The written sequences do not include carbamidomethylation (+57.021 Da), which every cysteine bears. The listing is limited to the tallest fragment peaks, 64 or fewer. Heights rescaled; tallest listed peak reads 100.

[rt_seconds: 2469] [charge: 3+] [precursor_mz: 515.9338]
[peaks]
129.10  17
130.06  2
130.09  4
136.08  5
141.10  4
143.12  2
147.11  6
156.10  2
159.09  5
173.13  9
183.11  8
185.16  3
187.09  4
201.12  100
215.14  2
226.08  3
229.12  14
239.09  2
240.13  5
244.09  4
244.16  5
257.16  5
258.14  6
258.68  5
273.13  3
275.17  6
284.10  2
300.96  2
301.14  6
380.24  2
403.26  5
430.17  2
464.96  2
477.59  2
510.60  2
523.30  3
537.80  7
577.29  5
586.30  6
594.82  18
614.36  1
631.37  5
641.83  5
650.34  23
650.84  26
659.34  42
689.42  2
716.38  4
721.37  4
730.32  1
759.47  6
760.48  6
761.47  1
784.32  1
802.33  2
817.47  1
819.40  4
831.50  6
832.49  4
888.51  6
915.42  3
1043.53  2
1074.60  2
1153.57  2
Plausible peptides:
1. DLENWEKDIKQK (confidence 0.99)
Calculated mass: 1544.7835 Da
Mass error: -2.5 ppm
Intensity explained: 73%
Cleavages seen: 11 of 11
Species: Homo sapiens
Neutral mass: 1544.780 Da
Ions assigned:
147.11	y_1 +K
275.17	y_2 +Q
403.26	y_3 +K
258.68	y_4²⁺ +I
631.37	y_5 +D
759.47	y_6 +K
380.24	y_6²⁺
888.51	y_7 +E
1074.60	y_8 +W
537.80	y_8²⁺
594.82	y_9²⁺ +N
659.34	y_10²⁺ +E
477.59	y_11³⁺ +L
229.12	b_2 +DL
915.42	b_7
129.10	y_1-H2O
130.09	y_1-NH3
257.16	y_2-H2O
258.14	y_2-NH3
614.36	y_5-NH3
586.30	y_9-NH3²⁺
650.34	y_10-H2O²⁺
201.12	a_2
226.08	internal EN-H2O
244.09	internal EN
430.17	internal ENW
159.09	Imm-W
650.84	y_10-H2O²⁺ isotope

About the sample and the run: Organism: Homo sapiens. Peptides were generated by digestion with trypsin. Spectra were acquired by HCD fragmentation.